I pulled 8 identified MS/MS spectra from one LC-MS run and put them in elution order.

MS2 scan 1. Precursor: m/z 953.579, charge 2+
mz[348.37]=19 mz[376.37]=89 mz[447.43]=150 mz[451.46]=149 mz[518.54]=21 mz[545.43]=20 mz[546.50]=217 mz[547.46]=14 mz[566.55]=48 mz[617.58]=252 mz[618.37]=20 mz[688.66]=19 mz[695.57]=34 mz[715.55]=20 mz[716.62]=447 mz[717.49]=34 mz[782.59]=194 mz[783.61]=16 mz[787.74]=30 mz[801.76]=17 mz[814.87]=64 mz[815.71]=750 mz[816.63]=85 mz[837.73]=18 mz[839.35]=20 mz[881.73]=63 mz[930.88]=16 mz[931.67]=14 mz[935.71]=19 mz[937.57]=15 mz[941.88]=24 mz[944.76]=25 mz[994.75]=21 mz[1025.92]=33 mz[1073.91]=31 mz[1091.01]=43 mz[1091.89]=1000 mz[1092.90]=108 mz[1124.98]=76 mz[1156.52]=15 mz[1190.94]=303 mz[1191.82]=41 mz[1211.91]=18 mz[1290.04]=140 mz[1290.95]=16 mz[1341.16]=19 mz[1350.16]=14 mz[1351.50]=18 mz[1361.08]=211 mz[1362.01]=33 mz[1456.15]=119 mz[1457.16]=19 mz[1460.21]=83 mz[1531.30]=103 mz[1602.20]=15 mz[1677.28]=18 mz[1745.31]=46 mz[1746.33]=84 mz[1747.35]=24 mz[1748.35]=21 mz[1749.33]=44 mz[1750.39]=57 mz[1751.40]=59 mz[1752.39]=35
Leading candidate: [TMTpro]-AAVAVVPLVSEDK[TMTpro] (secure)
What each peak is:
m/z 376.37: b1
m/z 447.43: b2
m/z 451.46: y1
m/z 518.54: a3
m/z 546.50: b3
m/z 547.46: b3 iso1
m/z 566.55: y2
m/z 617.58: b4
m/z 695.57: y3
m/z 716.62: b5
m/z 717.49: b5 iso1
m/z 782.59: y4
m/z 783.61: y4 iso1
m/z 787.74: a6
m/z 815.71: b6
m/z 816.63: b6 iso1
m/z 881.73: y5
m/z 944.76: prec-H2O²⁺
m/z 994.75: y6
m/z 1025.92: b8
m/z 1073.91: y7-H2O
m/z 1091.89: y7
m/z 1092.90: y7 iso1
m/z 1124.98: b9
m/z 1190.94: y8
m/z 1191.82: y8 iso1
m/z 1290.04: y9
m/z 1290.95: y9 iso1
m/z 1361.08: y10
m/z 1362.01: y10 iso1
m/z 1456.15: b12
m/z 1457.16: b12 iso1
m/z 1460.21: y11
m/z 1531.30: y12

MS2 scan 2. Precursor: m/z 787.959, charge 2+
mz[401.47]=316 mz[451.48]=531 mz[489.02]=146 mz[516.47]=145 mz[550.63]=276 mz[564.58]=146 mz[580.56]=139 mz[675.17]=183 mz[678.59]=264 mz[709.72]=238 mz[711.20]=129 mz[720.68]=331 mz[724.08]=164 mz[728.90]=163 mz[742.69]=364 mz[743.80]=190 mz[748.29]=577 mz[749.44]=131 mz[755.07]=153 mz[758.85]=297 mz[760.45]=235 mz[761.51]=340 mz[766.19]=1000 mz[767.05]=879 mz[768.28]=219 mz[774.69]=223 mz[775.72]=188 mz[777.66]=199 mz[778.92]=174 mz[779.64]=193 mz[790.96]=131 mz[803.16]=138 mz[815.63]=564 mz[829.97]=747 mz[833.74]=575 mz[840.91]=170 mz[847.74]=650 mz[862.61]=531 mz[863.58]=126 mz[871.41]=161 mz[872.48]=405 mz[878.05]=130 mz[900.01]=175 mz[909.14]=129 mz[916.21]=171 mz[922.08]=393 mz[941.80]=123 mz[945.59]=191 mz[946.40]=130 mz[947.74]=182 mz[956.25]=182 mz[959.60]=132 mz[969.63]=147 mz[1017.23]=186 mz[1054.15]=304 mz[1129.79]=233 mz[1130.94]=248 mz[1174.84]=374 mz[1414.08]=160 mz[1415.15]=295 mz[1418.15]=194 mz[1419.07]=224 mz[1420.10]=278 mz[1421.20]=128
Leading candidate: [TMTpro]-STLNLPEDLLR (probable)
What each peak is:
m/z 401.47: y3
m/z 516.47: y4
m/z 720.68: b4
m/z 742.69: y6
m/z 743.80: y6 iso1
m/z 833.74: b5
m/z 969.63: y8
m/z 1174.84: b8

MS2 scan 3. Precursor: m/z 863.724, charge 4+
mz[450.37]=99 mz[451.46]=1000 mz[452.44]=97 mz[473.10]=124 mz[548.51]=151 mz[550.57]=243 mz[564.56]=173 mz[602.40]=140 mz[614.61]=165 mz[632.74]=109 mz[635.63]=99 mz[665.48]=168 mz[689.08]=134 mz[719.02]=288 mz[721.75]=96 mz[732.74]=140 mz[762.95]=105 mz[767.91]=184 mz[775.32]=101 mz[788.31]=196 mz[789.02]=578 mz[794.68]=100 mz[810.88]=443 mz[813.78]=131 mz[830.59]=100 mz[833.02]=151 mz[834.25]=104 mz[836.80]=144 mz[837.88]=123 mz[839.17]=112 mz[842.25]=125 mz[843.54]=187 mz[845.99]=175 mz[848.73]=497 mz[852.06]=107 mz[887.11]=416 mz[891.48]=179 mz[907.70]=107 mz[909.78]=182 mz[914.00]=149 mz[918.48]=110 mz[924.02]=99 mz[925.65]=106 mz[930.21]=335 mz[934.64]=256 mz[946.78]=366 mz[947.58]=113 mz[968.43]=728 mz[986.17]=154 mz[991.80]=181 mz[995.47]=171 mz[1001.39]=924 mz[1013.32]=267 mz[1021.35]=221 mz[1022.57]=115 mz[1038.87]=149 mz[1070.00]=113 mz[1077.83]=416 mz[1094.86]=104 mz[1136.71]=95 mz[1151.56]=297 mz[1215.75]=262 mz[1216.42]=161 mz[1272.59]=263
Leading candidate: [TMTpro]-LAIGVEGGFDLSEEK[TMTpro]FELDEDVK[TMTpro] (secure)
What each peak is:
m/z 451.46: y1
m/z 452.44: y1 iso1
m/z 550.57: y2
m/z 602.40: b3
m/z 665.48: y3
m/z 689.08: b11²⁺
m/z 732.74: b12²⁺
m/z 794.68: y4
m/z 891.48: y5-H2O
m/z 995.47: y11²⁺
m/z 1001.39: b8
m/z 1038.87: y12²⁺
m/z 1077.83: b15²⁺
m/z 1151.56: y7
m/z 1215.75: b17²⁺
m/z 1272.59: b18²⁺

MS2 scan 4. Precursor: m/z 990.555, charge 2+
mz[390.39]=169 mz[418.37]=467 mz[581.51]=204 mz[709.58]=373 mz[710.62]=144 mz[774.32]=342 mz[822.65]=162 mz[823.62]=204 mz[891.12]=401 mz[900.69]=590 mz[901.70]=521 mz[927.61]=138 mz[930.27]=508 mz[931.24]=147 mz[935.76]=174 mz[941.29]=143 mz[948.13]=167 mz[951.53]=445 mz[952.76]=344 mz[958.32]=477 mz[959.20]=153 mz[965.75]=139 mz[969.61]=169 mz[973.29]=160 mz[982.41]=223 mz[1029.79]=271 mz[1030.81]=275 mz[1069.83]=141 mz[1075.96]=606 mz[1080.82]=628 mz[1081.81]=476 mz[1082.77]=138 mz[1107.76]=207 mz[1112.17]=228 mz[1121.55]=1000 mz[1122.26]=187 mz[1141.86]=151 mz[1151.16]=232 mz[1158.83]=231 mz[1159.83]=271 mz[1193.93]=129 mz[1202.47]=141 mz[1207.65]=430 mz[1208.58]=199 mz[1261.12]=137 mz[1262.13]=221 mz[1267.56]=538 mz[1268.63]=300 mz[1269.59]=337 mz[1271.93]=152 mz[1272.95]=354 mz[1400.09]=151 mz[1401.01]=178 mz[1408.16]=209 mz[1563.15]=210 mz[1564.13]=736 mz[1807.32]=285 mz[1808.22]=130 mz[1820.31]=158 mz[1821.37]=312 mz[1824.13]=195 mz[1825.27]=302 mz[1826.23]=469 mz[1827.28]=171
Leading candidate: [TMTpro]-LYQLEEPLSSILDR (probable)
What each peak is:
m/z 390.39: a1
m/z 418.37: b1
m/z 581.51: b2
m/z 709.58: b3
m/z 710.62: b3 iso1
m/z 822.65: b4
m/z 900.69: y8
m/z 951.53: b5
m/z 1029.79: y9
m/z 1080.82: b6
m/z 1081.81: b6 iso1
m/z 1158.83: y10
m/z 1159.83: b7-H2O
m/z 1271.93: y11
m/z 1272.95: b8-H2O
m/z 1400.09: y12
m/z 1563.15: y13

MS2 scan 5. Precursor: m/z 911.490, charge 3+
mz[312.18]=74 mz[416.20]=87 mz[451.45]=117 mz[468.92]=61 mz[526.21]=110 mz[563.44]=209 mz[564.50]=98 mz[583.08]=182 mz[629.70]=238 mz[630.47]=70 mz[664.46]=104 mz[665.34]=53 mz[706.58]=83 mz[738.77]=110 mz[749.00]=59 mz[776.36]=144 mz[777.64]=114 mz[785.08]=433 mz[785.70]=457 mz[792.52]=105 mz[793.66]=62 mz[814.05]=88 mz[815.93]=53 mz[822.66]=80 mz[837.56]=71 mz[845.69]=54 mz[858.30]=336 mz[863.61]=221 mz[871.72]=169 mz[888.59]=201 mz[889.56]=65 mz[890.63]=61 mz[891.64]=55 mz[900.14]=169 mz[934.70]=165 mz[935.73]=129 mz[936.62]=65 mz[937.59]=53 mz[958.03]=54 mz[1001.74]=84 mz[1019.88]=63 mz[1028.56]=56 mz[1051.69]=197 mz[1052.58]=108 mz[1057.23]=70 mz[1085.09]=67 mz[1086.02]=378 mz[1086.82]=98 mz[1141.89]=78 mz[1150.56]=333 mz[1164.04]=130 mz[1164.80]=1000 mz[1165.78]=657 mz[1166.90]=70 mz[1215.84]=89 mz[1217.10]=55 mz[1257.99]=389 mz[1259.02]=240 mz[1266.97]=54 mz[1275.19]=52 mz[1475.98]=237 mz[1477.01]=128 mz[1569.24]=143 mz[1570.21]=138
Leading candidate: [TMTpro]-STDDNVDIPDVPLLAAQTFIQR (secure)
What each peak is:
m/z 563.44: y4
m/z 564.50: y4 iso1
m/z 583.08: b8²⁺
m/z 629.70: y11²⁺
m/z 664.46: y5
m/z 665.34: y5 iso1
m/z 738.77: b11²⁺
m/z 776.36: y14-H2O²⁺
m/z 785.08: y14²⁺
m/z 792.52: y6
m/z 793.66: y6 iso1
m/z 837.56: b5
m/z 845.69: y7-H2O
m/z 863.61: y7
m/z 900.14: b14²⁺
m/z 934.70: y8
m/z 1051.69: b7
m/z 1052.58: b7 iso1
m/z 1086.02: b18²⁺
m/z 1150.56: b19-H2O²⁺
m/z 1164.80: b8
m/z 1165.78: b8 iso1
m/z 1215.84: b20²⁺
m/z 1257.99: y11
m/z 1259.02: y11 iso1
m/z 1475.98: b11
m/z 1477.01: b11 iso1
m/z 1569.24: y14
m/z 1570.21: y14 iso1

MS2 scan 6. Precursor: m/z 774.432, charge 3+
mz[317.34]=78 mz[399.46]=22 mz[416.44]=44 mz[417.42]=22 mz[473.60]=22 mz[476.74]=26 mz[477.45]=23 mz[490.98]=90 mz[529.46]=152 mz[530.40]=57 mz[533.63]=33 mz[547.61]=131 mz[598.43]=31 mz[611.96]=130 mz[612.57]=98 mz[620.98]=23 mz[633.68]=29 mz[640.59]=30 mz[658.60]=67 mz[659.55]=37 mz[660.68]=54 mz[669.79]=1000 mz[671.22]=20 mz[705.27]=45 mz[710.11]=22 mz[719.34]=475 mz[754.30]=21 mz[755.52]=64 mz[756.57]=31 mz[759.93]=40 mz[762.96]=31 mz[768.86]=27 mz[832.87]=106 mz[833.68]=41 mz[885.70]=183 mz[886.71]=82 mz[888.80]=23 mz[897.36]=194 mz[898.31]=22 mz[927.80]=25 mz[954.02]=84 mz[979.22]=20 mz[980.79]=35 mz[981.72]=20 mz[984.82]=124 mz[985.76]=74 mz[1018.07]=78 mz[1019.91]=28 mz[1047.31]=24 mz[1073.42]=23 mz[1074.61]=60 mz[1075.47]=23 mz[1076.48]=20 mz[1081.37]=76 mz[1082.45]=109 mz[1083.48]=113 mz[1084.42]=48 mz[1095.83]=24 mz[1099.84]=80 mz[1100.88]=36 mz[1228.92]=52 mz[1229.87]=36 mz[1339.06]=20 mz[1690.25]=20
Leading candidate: [TMTpro]-RGDVTFLEDVLNEIQLR (secure)
What each peak is:
m/z 317.34: b3²⁺
m/z 399.46: y3-NH3
m/z 416.44: y3
m/z 490.98: b6²⁺
m/z 529.46: y4
m/z 530.40: y4 iso1
m/z 547.61: b7²⁺
m/z 611.96: b8²⁺
m/z 633.68: b3
m/z 640.59: y5-H2O
m/z 658.60: y5
m/z 659.55: y5 iso1
m/z 669.79: b9²⁺
m/z 710.11: b10-H2O²⁺
m/z 719.34: b10²⁺
m/z 755.52: y6-NH3
m/z 756.57: y6-NH3 iso1
m/z 832.87: b12²⁺
m/z 885.70: y7
m/z 886.71: y7 iso1
m/z 897.36: b13²⁺
m/z 980.79: b6
m/z 981.72: b6 iso1
m/z 984.82: y8
m/z 985.76: y8 iso1
m/z 1099.84: y9
m/z 1100.88: y9 iso1
m/z 1228.92: y10
m/z 1229.87: y10 iso1

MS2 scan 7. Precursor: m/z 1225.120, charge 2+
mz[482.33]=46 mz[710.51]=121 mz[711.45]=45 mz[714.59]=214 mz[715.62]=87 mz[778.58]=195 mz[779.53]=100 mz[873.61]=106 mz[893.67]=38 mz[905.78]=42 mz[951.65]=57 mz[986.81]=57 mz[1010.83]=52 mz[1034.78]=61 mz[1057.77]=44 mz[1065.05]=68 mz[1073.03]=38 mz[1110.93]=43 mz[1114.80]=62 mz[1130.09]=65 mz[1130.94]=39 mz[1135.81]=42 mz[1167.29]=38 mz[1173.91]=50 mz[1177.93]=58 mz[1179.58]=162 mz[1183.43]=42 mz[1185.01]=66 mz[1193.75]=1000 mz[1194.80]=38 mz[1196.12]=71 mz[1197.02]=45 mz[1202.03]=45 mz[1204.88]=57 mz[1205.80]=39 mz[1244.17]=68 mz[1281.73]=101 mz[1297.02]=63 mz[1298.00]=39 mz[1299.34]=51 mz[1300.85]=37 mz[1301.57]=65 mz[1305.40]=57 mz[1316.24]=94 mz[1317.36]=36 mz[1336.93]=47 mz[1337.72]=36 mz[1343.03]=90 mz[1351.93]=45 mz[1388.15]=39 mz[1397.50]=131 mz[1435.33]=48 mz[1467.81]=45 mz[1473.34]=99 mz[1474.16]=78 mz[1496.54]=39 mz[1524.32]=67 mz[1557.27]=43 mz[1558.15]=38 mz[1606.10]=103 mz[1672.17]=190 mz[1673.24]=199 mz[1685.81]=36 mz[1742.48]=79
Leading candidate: [TMTpro]-QFEELYSLLEDPYPM[Oxidation]VR (probable)
What each peak is:
m/z 778.58: y6
m/z 779.53: y6 iso1
m/z 951.65: b5

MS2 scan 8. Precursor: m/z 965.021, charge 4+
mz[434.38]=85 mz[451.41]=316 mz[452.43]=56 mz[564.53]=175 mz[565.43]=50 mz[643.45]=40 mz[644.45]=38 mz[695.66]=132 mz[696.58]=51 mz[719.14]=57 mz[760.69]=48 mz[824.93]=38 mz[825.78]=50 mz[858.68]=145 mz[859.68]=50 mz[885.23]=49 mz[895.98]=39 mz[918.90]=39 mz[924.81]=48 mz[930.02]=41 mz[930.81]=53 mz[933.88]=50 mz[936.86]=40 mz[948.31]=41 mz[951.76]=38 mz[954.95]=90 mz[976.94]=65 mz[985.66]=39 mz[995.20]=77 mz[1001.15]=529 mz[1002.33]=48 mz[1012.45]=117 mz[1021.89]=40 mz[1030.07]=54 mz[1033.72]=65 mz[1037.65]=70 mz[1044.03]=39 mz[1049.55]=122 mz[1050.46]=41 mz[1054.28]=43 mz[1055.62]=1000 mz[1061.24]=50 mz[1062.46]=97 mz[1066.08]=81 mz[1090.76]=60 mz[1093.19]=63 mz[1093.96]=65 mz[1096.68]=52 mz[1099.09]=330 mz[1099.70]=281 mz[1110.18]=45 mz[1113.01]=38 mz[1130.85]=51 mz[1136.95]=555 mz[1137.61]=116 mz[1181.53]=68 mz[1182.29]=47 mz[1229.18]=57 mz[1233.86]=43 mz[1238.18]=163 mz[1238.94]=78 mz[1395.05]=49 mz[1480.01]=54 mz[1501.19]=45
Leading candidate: [TMTpro]-EPPPAVLEADLTEGDLANSHLPSEVLYMLK[TMTpro] (probable)
What each peak is:
m/z 434.38: b1
m/z 451.41: y1
m/z 452.43: y1 iso1
m/z 564.53: y2
m/z 565.43: y2 iso1
m/z 695.66: y3
m/z 696.58: y3 iso1
m/z 858.68: y4
m/z 859.68: y4 iso1
m/z 1001.15: y15-H2O²⁺
m/z 1012.45: b17²⁺
m/z 1137.61: b8
m/z 1480.01: y10-NH3

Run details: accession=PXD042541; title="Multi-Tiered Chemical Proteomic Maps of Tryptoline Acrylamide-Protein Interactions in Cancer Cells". The material is from Homo sapiens. Experimental condition: strain: Ramos; material: cells. Proteolysis: trypsin. Which fragmentation method? CID. Fragment masses are of low resolution, good to about 0.5 m/z.